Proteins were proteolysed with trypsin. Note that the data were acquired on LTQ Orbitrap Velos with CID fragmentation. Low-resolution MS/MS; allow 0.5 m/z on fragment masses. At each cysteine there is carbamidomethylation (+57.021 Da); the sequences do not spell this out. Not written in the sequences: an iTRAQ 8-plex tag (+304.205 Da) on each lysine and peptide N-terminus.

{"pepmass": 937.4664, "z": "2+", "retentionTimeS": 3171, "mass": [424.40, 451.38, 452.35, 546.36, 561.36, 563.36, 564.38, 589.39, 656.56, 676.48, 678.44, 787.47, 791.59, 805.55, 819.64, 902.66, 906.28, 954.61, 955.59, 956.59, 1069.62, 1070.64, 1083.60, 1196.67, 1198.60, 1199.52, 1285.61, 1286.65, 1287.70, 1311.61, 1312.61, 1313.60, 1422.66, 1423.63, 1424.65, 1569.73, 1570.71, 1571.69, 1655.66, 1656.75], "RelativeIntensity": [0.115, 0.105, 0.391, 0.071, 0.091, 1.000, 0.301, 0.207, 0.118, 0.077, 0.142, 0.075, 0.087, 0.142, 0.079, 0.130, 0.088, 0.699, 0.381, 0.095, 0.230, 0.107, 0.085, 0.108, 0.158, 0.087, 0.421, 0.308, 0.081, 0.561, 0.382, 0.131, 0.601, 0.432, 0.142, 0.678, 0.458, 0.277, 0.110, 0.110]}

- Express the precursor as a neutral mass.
  Neutral mass = 2 × (m/z − 1.00728) = 1872.918 Da.

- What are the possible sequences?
  FHSEDYIDFLQR (99%)

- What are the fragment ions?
  y4 at 563.36 | y7 at 954.61 | y11 at 1422.66 | b8 at 1311.61 | y11 isotope at 1423.63 | y10 at 1285.61 | b1 at 452.35 | b8 isotope at 1312.61 | y7 isotope at 955.59 | y10 isotope at 1286.65 | y4 isotope at 564.38 | y8 at 1069.62 | b2 at 589.39 | y9 at 1198.60 | y5 at 678.44 | b4 at 805.55 | b8++ at 656.56 | a1 at 424.40 | b7 at 1196.67 | y8 isotope at 1070.64 | a2 at 561.36 | y6 at 791.59 | y9 isotope at 1199.52 | b6 at 1083.60 | b3 at 676.48 | b4-H2O at 787.47 | y4-NH3 at 546.36

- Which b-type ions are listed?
  b1, b2, b3, b4, b6, b7 and b8.

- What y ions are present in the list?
  y4, y5, y6, y7, y8, y9, y10 and y11.

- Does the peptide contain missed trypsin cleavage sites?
  None were missed.

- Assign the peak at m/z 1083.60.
  m/z 1083.60: b6, the first 6 residues (FHSEDY), charge 1+.